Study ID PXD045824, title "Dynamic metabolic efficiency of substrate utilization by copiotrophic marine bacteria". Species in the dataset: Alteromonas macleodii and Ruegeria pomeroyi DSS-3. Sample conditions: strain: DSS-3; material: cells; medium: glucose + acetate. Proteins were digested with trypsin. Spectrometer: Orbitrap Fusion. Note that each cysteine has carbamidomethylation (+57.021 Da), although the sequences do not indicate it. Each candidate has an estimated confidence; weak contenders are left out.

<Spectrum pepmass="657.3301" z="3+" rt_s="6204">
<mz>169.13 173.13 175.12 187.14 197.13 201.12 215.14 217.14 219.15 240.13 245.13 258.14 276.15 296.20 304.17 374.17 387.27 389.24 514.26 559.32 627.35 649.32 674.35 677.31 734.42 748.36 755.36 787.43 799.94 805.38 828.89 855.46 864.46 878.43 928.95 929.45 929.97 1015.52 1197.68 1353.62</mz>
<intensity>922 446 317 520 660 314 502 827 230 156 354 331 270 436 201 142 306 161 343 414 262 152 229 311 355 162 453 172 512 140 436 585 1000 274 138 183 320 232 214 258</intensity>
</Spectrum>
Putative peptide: no peptide assigned